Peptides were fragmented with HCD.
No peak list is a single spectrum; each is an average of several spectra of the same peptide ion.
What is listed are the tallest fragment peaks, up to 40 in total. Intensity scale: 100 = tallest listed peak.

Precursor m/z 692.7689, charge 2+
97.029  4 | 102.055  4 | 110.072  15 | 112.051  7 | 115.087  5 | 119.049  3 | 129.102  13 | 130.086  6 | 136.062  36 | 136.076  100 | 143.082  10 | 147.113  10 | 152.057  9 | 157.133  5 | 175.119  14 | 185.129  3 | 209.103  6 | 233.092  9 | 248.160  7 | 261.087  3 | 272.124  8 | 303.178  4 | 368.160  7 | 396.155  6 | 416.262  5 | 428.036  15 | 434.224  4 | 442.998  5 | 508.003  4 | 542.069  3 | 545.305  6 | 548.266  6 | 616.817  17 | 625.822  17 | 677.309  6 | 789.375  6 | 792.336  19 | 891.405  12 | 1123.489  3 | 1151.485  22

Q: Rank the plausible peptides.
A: {"YS(+79.97)YVDENGETK": "almost certain"}

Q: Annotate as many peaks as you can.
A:
m/z 102.06: immonium E
m/z 129.10: y1-H2O
m/z 130.09: y1-NH3
m/z 136.08: immonium Y
m/z 147.11: y1
m/z 233.09: b2-H3PO4
m/z 248.16: y2
m/z 396.16: b3-H3PO4
m/z 434.22: y4
m/z 548.27: y5
m/z 677.31: y6
m/z 792.34: y7
m/z 891.41: y8
m/z 1123.49: y10-H3PO4

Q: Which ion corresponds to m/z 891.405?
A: The ion at m/z 891.405 is y8, corresponding to the last 8 residues (VDENGETK), charge 1+.

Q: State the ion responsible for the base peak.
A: At m/z 136.076 the ion is immonium Y, which denotes the immonium ion of tyrosine.

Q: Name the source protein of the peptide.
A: DNA-binding protein H-NS (hns, P0ACF8), residues 97 to 107.